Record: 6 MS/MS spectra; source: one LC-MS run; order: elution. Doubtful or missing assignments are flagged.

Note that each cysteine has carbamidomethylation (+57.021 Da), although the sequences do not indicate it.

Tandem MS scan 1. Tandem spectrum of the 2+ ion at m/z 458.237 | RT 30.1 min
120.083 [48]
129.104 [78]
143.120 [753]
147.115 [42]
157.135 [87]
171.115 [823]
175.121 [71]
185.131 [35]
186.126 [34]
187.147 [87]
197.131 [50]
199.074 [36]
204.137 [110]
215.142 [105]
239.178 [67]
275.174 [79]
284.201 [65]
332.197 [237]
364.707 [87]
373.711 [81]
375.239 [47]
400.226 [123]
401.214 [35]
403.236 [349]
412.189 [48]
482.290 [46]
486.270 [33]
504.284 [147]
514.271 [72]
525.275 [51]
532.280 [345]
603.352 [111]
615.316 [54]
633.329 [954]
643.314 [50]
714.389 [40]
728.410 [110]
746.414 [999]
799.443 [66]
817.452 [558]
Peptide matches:
1) GGSE(-h2o)VESLR, probability 0.30
2) GGS(-h2o)EVESLR, probability 0.10
Peak labels, assuming the first:
175.121: y1
375.239: y3
401.214: y7(2+)
412.189: b5
486.270: y4-H2O
504.284: y4
603.352: y5
714.389: y6

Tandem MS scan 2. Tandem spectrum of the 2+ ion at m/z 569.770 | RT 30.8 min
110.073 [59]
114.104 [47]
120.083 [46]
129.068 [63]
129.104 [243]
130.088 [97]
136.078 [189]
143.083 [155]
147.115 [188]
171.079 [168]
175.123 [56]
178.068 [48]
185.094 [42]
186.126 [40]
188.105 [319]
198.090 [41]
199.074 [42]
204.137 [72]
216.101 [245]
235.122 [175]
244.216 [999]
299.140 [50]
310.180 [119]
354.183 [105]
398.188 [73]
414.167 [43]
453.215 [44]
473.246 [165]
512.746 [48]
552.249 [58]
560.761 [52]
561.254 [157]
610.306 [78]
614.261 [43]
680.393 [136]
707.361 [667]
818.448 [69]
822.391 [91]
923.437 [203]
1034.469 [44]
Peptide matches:
1) NTTDPHYYK, probability 0.99
Calculated mass: 1137.5091 Da | Cleavages seen: 8 of 8
Peak labels:
110.073: immonium H
129.104: y1-H2O
130.088: y1-NH3
136.078: immonium Y
147.115: y1
188.105: a2
198.090: b2-H2O
199.074: b2-NH3
216.101: b2
235.122: int. PH
299.140: b3-H2O
310.180: y2
354.183: y5(2+)
398.188: int. PHY
414.167: b4-H2O
453.215: y7-H2O(2+)
473.246: y3
512.746: y8(2+)
560.761: parent-H2O(2+)
561.254: parent-NH3(2+)
610.306: y4
707.361: y5
822.391: y6
923.437: y7

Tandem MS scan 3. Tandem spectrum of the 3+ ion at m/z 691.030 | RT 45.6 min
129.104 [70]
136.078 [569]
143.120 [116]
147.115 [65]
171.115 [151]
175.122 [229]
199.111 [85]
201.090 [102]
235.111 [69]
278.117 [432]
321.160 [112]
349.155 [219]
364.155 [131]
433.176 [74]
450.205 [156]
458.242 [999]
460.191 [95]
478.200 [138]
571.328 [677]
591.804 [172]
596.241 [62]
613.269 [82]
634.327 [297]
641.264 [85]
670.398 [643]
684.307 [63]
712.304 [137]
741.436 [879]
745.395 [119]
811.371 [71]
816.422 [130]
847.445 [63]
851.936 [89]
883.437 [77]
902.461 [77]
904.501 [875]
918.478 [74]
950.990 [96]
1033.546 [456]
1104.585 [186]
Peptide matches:
1) VAPTAGQEASQLASHYAIEK, probability 0.90
Calculated mass: 2070.0382 Da | Cleavages seen: 7 of 19
Peak labels:
129.104: y1-H2O
136.078: immonium Y
143.120: a2
147.115: y1
171.115: b2
634.327: y18(3+)
816.422: y15(2+)
847.445: y7
851.936: y16(2+)
902.461: y17(2+)
918.478: y8
950.990: y18(2+)

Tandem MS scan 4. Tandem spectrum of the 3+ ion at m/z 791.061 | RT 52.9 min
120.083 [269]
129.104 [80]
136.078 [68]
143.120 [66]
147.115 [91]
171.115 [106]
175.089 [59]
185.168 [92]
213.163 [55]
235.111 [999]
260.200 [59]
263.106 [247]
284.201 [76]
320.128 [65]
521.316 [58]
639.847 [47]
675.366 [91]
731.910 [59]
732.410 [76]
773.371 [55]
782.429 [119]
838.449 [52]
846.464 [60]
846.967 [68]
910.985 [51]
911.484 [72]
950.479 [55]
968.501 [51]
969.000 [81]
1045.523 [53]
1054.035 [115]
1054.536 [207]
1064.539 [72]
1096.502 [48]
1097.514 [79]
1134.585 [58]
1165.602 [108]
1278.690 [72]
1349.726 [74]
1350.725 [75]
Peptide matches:
1) DFGNDEQTLALTNADKDFNLK picked at isotope +2, probability 0.98
Calculated mass: 2368.1183 Da | Cleavages seen: 13 of 20
Peak labels:
120.083: immonium F
129.104: y1-H2O
147.115: y1
235.111: a2
260.200: y2
263.106: b2
320.128: b3
521.316: y4
639.847: y11(2+)
675.366: y12(2+)
731.910: y13(2+)
732.410: y13(2+) M+1
782.429: y14(2+)
846.464: y15(2+)
846.967: y15(2+) M+1
910.985: y16(2+)
911.484: y16(2+) M+1
968.501: y17(2+)
969.000: y17(2+) M+1
1045.523: y19-NH3(2+)
1054.035: y19(2+)
1054.536: y19(2+) M+1
1165.602: y10
1278.690: y11
1349.726: y12
1350.725: y12 M+1

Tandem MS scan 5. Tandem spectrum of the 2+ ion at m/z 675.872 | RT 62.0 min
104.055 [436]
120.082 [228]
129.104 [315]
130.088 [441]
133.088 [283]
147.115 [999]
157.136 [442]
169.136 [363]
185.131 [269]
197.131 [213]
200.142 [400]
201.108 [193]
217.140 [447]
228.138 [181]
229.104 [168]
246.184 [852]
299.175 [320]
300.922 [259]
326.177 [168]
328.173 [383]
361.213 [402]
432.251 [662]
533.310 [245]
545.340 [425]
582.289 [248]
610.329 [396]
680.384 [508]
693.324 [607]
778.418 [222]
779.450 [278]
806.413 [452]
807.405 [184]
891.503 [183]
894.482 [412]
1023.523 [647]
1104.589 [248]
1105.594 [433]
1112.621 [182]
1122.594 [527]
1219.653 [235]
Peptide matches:
1) ALNIEQIIADVK and an aluminium ion in place of three protons (+23.958 Da), position not fixed by the fragments, probability 0.90
Peak labels:
129.104: y1-H2O
130.088: y1-NH3
147.115: y1
157.136: a2
185.131: b2
246.184: y2
299.175: b3
361.213: y3
432.251: y4
545.340: y5
693.324: b6
778.418: a7
806.413: b7

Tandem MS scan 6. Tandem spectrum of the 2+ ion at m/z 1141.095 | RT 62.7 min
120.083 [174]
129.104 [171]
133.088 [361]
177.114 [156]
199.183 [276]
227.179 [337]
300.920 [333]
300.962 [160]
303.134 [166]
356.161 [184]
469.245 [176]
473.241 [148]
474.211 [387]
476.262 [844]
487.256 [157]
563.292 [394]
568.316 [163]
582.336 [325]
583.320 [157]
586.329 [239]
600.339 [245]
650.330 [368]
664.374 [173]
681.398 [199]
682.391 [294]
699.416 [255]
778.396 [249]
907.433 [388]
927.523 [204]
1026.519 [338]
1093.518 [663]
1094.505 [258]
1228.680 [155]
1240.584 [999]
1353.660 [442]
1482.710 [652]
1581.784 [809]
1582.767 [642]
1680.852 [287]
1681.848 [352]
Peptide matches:
1) LLTNSAVVEIFWEQSSPTMK picked at isotope +1, probability 0.99
Calculated mass: 2279.1508 Da | Cleavages seen: 12 of 19
Peak labels:
120.083: immonium F
129.104: y1-H2O
199.183: a2
227.179: b2
303.134: int. TNS
476.262: y4
563.292: y5
582.336: b6-H2O
583.320: b6-NH3
600.339: b6
650.330: y6
681.398: b7-H2O
682.391: b7-NH3
699.416: b7
778.396: y7
907.433: y8
927.523: b9
1093.518: y9
1240.584: y10
1353.660: y11
1482.710: y12
1581.784: y13
1680.852: y14
1681.848: y14 M+1

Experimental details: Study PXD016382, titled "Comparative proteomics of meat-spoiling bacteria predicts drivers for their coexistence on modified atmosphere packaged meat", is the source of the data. The sample: material: bacterial cells; medium: meat simulation medium; time: exponential growth phase. Cleavage enzyme: trypsin. Recorded with HCD fragmentation (instrument: Q Exactive HF-X).